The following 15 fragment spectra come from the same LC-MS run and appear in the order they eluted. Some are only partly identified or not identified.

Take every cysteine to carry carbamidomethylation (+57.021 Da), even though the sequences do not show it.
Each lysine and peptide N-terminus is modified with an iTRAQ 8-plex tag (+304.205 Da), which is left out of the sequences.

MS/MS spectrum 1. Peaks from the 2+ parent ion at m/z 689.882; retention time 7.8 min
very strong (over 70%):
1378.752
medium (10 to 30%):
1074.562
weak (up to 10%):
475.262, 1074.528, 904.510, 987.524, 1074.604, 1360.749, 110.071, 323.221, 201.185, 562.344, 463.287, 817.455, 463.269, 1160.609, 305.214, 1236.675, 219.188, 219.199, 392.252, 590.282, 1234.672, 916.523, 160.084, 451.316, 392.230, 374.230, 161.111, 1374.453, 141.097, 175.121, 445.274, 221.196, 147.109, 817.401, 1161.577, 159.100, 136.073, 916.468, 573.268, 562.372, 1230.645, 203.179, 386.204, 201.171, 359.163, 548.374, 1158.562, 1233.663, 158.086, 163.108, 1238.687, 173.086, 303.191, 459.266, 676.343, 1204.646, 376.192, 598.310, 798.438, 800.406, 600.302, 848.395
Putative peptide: SAVQVDVSGGR (99%)
Calculated mass: 1377.7519 Da | Share of listed intensity explained: 53% | Cleavages seen: 7 of 10 | Observed mass: 1377.749 Da | Peptide ends: one end was not made by the enzyme
Assignments: y1 = 175.12, cleaved tag = 305.21, y4-NH3 = 359.16, y4 = 376.19, b1 = 392.25, b2-H2O = 445.27, b2 = 463.29, y5 = 475.26, b3 = 562.34, y6-NH3 = 573.27, y6 = 590.28, y8 = 817.40, b6 = 904.51, y9 = 916.47, y10 = 987.52, b10 = 1204.65, parent = 1378.75

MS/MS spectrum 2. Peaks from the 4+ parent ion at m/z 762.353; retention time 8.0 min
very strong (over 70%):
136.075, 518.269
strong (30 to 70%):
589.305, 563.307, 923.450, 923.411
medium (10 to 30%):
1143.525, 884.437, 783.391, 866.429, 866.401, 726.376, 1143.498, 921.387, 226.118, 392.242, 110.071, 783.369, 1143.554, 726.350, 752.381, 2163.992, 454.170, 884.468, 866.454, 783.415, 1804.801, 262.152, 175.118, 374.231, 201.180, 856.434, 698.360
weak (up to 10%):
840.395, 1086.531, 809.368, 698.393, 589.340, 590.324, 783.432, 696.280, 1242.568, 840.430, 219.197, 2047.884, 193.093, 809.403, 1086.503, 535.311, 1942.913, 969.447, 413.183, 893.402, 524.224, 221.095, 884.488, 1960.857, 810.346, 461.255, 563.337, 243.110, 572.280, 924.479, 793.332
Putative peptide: SGNYGTPQGN[Deamidated]GSHGGQVGYGGGYAGAQSR (75%); SGNYGTPQGNGSHGGQVGYGGGYAGAQSR with an M+1 precursor (5%)
The extra dalton could be deamidation or an isotope peak.
Observed mass: 3045.383 Da
Assignments (first sequence): imm. H = 110.07, imm. Y = 136.08, y1 = 175.12, int(YG) = 221.10, int(PQ) = 226.12, int(GGQ) = 243.11, y2 = 262.15, b1 = 392.24, y4 = 461.26, y5 = 518.27, a3 = 535.31, b3 = 563.31, y6-NH3 = 572.28, y6 = 589.31, b4 = 726.38, y7 = 752.38, b5 = 783.39, y8 = 809.40, y9 = 866.40, b6-H2O = 866.43, b6 = 884.44, y10 = 923.45, y21²⁺ = 969.45, y11 = 1086.50, y12 = 1143.53, y13 = 1242.57, b16 = 1804.80, b18-H2O = 1942.91, y22-H2O = 2047.88, b20-NH3 = 2163.99

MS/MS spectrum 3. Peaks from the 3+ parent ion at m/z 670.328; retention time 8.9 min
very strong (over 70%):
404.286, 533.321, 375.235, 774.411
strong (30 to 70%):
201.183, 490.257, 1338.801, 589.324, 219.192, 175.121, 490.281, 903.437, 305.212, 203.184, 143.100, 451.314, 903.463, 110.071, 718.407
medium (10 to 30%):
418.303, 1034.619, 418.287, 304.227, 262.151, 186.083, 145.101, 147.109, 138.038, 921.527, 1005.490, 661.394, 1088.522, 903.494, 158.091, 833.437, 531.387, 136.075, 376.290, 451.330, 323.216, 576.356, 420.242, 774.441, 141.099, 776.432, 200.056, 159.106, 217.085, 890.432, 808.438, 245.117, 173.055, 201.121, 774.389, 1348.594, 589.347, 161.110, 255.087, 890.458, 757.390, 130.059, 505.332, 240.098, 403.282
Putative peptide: VEQGN[Deamidated]GN[Deamidated]TEGQVDISR (98%)
Calculated mass: 2007.9652 Da | Share of listed intensity explained: 46% | Cleavages seen: 14 of 15 | Observed mass: 2007.962 Da
Assignments: y1-NH3 = 158.09, int(GN[Deamidated]) = 173.06, y1 = 175.12, int(N[Deamidated]T) = 217.09, y2 = 262.15, cleaved tag = 305.21, y3 = 375.24, a1 = 376.29, b1 = 404.29, y4 = 490.26, a2 = 505.33, b2 = 533.32, y5 = 589.32, b3 = 661.39, b4 = 718.41, y7-NH3 = 757.39, y7 = 774.41, b5 = 833.44, b6 = 890.46, y8 = 903.46, b7 = 1005.49, b8-H2O = 1088.52, y13 = 1348.59

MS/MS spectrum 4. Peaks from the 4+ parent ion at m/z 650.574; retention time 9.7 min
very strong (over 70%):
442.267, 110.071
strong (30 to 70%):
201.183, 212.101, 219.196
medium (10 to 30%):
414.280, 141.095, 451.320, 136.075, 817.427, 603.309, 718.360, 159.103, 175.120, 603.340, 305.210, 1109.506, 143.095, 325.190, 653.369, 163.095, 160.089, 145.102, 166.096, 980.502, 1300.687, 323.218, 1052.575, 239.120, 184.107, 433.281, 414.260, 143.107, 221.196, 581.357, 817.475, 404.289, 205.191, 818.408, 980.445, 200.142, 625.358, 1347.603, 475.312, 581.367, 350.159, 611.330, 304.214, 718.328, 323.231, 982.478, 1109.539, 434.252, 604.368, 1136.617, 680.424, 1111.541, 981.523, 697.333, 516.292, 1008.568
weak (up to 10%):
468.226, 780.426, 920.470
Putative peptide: HPNITQGAETHEYVN[Deamidated]SNLNR (90%)
Calculated mass: 2598.2729 Da | Share of listed intensity explained: 37% | Cleavages seen: 11 of 19 | Observed mass: 2598.267 Da
Assignments: imm. H = 110.07, imm. Y = 136.08, y1 = 175.12, cleaved tag = 305.21, a1 = 414.28, b5²⁺ = 434.25, b1 = 442.27, y4 = 516.29, y5 = 603.31, b3 = 653.37, y6 = 718.36, y7 = 817.43, b7 = 1052.58, y9 = 1109.51, y11 = 1347.60

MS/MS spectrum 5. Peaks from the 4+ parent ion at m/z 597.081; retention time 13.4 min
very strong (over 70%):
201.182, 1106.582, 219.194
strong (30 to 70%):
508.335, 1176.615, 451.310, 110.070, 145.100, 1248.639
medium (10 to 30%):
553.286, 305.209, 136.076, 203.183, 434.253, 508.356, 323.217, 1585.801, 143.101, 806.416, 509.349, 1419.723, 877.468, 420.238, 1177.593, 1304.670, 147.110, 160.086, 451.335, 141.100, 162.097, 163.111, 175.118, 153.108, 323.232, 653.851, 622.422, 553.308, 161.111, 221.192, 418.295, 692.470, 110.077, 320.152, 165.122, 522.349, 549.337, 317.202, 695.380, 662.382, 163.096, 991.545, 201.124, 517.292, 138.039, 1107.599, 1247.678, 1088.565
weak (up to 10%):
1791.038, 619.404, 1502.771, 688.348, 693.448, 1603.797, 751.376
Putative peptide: ERTDALDAAGNTTAAIGK with an M+2 precursor (85%); ERTDALDAAGN[Deamidated]TTAAIGK with an M+1 precursor (15%)
The extra dalton could be deamidation or an isotope peak.
Calculated mass: 2382.2964 Da | Share of listed intensity explained: 25% | Cleavages seen: 9 of 17 | Observed mass: 2384.295 Da (M+2 peak)
Assignments (first sequence): cleaved tag = 305.21, b1 = 434.25, y1 = 451.31, y2 = 508.34, b7²⁺ = 553.29, y4 = 692.47, b12-H2O²⁺ = 751.38, b4 = 806.42, b5 = 877.47, b7-NH3 = 1088.57, b8 = 1176.62, b10 = 1304.67, b13-NH3 = 1603.80

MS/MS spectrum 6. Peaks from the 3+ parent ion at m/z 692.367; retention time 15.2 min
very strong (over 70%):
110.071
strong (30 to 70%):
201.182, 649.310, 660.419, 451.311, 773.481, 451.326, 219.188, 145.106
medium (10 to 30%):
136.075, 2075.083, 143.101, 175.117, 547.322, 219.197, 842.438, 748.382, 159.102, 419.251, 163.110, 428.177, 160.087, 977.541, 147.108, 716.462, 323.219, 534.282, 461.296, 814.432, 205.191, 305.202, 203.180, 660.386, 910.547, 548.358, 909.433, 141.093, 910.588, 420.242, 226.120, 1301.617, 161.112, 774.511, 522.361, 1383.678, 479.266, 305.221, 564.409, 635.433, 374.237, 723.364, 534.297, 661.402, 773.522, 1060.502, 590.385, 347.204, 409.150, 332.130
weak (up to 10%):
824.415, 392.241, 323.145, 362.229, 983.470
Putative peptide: N[Deamidated]NDVDQSSHLLTVATR (75%); NN[Deamidated]DVDQSSHLLTVATR (20%)
These differ only in where the modification sits.
Observed mass: 2074.079 Da
Assignments (first sequence): imm. H = 110.07, y1 = 175.12, y3 = 347.20, a1 = 392.24, b1 = 420.24, b2 = 534.28, y10-NH3²⁺ = 534.30, y5 = 547.32, b3 = 649.31, b4 = 748.38, y7 = 773.48, y8 = 910.55, b7-H2O = 1060.50

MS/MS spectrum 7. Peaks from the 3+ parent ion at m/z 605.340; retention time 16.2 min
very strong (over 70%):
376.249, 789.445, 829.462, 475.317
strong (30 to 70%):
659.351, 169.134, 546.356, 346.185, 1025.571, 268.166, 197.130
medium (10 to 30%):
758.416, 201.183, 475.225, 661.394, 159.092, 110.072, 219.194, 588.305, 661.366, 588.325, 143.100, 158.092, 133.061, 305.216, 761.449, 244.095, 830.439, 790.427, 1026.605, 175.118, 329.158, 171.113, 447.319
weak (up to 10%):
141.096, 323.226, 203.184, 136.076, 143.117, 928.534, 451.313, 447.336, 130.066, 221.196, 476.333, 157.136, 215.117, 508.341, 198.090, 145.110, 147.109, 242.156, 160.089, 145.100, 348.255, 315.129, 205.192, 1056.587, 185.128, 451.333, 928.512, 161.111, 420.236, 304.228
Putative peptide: AVAN[Deamidated]QPVAVAIEGGGR (65%); AVANQ[Deamidated]PVAVAIEGGGR (35%)
These differ only in where the modification sits.
Observed mass: 1812.998 Da
Assignments (first sequence): int(VA-CO) = 143.12, y1-NH3 = 158.09, int(PV-CO) = 169.13, int(VA) = 171.11, y1 = 175.12, int(AI) = 185.13, int(PV) = 197.13, y2-NH3 = 215.12, int(PVA) = 268.17, int(AN[Deamidated]Q) = 315.13, y4-NH3 = 329.16, y4 = 346.19, a1 = 348.26, b1 = 376.25, a2 = 447.32, y5 = 475.23, b2 = 475.32, b3 = 546.36, y6 = 588.31, y7 = 659.35, b4 = 661.39, y8 = 758.42, a5 = 761.45, b5 = 789.45, y9 = 829.46, y10 = 928.51, y11 = 1025.57, b8 = 1056.59

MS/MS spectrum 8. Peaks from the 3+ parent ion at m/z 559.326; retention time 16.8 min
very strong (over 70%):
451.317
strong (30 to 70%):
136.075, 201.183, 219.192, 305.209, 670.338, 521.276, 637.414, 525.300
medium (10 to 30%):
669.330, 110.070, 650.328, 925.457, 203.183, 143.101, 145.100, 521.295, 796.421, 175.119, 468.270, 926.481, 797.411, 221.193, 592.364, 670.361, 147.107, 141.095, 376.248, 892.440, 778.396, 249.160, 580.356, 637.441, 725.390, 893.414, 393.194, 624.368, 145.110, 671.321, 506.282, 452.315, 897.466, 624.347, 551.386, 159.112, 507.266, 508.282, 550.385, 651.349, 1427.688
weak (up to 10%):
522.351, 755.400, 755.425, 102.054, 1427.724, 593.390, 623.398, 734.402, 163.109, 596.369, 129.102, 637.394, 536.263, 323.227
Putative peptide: YGVGDELSVK with an M+1 precursor (99%)
Calculated mass: 1673.9450 Da | Share of listed intensity explained: 31% | Cleavages seen: 8 of 9 | Observed mass: 1674.956 Da (M+1 peak)
Assignments: imm. E = 102.05, imm. Y = 136.08, y1 = 451.32, b1 = 468.27, b2 = 525.30, y2 = 550.39, y2 13C = 551.39, a3 = 596.37, b3 = 624.37, y3 = 637.41, b5-H2O = 778.40, b5 = 796.42, a6 = 897.47, b6 = 925.46

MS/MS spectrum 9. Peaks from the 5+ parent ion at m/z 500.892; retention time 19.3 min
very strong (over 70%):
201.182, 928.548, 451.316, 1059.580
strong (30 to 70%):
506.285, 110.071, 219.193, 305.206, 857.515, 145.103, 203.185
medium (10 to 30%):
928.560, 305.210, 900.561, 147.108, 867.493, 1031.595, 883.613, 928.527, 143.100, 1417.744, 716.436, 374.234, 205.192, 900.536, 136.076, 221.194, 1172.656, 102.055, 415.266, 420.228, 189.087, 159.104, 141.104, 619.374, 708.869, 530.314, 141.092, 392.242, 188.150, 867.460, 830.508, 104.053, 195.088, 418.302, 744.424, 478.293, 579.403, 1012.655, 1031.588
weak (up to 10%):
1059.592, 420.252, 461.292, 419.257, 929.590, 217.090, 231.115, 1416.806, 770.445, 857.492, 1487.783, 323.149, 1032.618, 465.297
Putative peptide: DRPALAMIEDAEKK with an M+1 precursor (99%)
Calculated mass: 2498.4295 Da | Share of listed intensity explained: 31% | Cleavages seen: 9 of 13 | Observed mass: 2499.424 Da (M+1 peak)
Assignments: imm. E = 102.06, imm. M = 104.05, cleaved tag = 305.21, a1 = 392.24, b5-H2O²⁺ = 420.25, y1 = 451.32, b10²⁺ = 708.87, a4 = 716.44, b4 = 744.42, b5 = 857.52, y2 = 883.61, b6 = 928.55, y3 = 1012.66, a7 = 1031.59, y13-H2O²⁺ = 1031.60, b7 = 1059.59, b8 = 1172.66, b11 = 1487.78

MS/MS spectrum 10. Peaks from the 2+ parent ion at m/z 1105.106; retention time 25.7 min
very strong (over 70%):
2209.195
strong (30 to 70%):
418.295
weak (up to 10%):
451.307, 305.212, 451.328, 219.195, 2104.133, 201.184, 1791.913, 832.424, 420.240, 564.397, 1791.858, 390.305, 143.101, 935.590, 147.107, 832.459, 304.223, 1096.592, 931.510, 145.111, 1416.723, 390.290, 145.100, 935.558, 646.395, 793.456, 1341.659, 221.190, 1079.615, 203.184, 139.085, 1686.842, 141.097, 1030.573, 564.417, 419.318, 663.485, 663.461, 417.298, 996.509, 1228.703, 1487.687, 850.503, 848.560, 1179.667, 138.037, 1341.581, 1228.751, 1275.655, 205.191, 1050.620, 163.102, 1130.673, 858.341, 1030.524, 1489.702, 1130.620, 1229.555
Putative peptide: not identified
Observed mass: 2208.197 Da

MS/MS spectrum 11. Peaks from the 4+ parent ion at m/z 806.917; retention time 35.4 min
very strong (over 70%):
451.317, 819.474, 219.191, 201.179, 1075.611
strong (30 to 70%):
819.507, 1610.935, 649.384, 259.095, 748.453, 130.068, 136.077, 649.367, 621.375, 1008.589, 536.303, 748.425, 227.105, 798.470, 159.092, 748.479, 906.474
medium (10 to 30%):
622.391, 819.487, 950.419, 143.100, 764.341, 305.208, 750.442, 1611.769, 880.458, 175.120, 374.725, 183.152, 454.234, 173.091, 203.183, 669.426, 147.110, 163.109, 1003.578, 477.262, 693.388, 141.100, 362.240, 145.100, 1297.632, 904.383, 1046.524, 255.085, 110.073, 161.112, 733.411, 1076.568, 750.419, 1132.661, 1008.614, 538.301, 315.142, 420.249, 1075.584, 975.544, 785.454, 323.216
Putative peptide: GSSIVAIAEDGN[Deamidated]TWQSEVPEVQGNK (50%); GSSIVAIAEDGNTWQSEVPEVQGNK with an M+1 precursor (25%); GSSIVAIAEDGNTWQ[Deamidated]SEVPEVQGNK (10%)
The extra dalton could be deamidation or an isotope peak.
Observed mass: 3223.639 Da
Assignments (first sequence): imm. W = 159.09, b1 = 362.24, y1 = 451.32, int(PEVQ) = 454.23, b3 = 536.30, y7²⁺ = 538.30, y3 = 622.39, b4 = 649.38, y4-NH3 = 733.41, b5 = 748.45, y4 = 750.44, b6 = 819.49, y7 = 1075.61, b9 = 1132.66

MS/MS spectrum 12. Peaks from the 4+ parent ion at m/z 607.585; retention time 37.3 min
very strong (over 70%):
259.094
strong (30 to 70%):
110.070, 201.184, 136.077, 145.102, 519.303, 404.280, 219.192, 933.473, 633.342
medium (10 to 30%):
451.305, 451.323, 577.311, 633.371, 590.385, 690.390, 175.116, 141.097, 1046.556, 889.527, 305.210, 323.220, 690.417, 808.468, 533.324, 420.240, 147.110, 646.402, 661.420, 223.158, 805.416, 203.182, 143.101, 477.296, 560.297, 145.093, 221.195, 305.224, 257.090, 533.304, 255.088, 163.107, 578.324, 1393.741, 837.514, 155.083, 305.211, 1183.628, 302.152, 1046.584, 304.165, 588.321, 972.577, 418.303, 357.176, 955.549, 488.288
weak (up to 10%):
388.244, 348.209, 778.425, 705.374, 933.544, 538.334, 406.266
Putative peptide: VDNPTLSPIHLQDLPGFTR with an M+3 precursor (98%)
Calculated mass: 2423.3116 Da | Share of listed intensity explained: 27% | Cleavages seen: 11 of 18 | Observed mass: 2426.311 Da (M+3 peak)
Assignments: imm. H = 110.07, y1 = 175.12, cleaved tag = 305.21, int(LQD) = 357.18, b1 = 404.28, b2 = 519.30, y5 = 577.31, b3 = 633.34, y6 = 690.39, y7 = 805.42, y8 = 933.47, y9 = 1046.56, y10 = 1183.63, y12 = 1393.74

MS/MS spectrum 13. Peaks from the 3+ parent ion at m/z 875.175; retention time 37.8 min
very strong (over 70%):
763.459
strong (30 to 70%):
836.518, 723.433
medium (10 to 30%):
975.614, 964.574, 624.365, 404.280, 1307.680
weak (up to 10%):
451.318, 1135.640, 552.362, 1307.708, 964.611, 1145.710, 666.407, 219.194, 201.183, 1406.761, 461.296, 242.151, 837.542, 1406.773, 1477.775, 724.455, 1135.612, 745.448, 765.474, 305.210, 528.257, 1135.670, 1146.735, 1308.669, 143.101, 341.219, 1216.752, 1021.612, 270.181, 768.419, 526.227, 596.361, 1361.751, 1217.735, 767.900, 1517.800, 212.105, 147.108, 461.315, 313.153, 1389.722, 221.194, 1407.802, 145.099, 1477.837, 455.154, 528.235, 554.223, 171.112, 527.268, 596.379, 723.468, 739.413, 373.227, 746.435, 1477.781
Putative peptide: VGYVIQGNN[Deamidated]GVAGIVLPNTK with an M+1 precursor (90%)
Calculated mass: 2621.5002 Da | Share of listed intensity explained: 75% | Cleavages seen: 15 of 19 | Observed mass: 2622.503 Da (M+1 peak)
Assignments: int(VA) = 171.11, int(PN) = 212.11, int(IQ) = 242.15, int(GIV) = 270.18, cleaved tag = 305.21, int(VIQ) = 341.22, y4-H2O²⁺ = 373.23, b1 = 404.28, y1 = 451.32, b2 = 461.30, y2 = 552.36, b3 = 624.37, y3 = 666.41, b4 = 723.43, y4-H2O = 745.45, y4-NH3 = 746.44, y4 = 763.46, b5 = 836.52, b6 = 964.57, y6 = 975.61, b8 = 1135.64, y8 = 1145.71, y9 = 1216.75, b10 = 1307.68, b11-NH3 = 1389.72, b11 = 1406.76, b12 = 1477.78, b13-NH3 = 1517.80

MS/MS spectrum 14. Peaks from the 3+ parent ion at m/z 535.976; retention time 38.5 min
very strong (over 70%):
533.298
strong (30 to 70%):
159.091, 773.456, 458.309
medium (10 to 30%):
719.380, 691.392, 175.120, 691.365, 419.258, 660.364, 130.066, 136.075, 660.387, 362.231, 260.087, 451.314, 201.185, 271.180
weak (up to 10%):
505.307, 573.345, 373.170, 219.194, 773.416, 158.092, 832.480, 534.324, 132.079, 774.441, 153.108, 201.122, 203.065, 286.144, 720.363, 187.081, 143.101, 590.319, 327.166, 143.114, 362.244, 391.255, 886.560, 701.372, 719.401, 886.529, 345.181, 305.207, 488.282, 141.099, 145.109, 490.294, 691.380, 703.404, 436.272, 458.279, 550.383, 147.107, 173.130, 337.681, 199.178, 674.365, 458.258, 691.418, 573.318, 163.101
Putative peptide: GGNWILSDGLLR with an M+1 precursor (99%)
Calculated mass: 1603.8989 Da | Share of listed intensity explained: 62% | Cleavages seen: 9 of 11 | Observed mass: 1604.906 Da (M+1 peak)
Assignments: y1-NH3 = 158.09, imm. W = 159.09, int(LS-CO) = 173.13, y1 = 175.12, int(LS) = 201.12, int(SD) = 203.07, int(SDG) = 260.09, y2-NH3 = 271.18, b1 = 362.23, int(LSDG) = 373.17, a2 = 391.26, b2 = 419.26, y4 = 458.31, a3 = 505.31, b3 = 533.30, y5 = 573.35, y6 = 660.36, a4 = 691.38, b4-H2O = 701.37, b4 = 719.38, y7 = 773.46, y8 = 886.53

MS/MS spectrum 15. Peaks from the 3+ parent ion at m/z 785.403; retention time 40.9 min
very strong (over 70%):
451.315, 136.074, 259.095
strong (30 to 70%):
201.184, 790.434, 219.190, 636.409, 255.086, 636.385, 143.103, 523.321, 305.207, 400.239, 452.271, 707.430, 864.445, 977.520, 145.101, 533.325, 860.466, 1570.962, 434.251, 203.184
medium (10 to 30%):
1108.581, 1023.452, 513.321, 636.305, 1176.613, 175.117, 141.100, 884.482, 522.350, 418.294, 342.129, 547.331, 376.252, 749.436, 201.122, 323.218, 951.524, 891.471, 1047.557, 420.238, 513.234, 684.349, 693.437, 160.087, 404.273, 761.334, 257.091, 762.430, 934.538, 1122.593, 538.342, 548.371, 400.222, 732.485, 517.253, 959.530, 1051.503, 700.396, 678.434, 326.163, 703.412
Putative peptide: DLQELDASEYEEILGAPR with an M+2 precursor (80%)
Observed mass: 2353.187 Da (M+2 peak)
Assignments: imm. Y = 136.07, y1 = 175.12, b1 = 420.24, y5 = 513.32, b2 = 533.33, a4 = 762.43, b4 = 790.43, y8 = 884.48, y9 = 1047.56, b8 = 1176.61

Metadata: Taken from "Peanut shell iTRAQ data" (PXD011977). Species: Arachis hypogaea. Sample conditions: run type: fraction series; material: shell; extract: high-pH reversed-phase peptide fraction; itraq channels: mixed treatment conditions. The enzyme used for digestion was trypsin. MS used: TripleTOF 5600.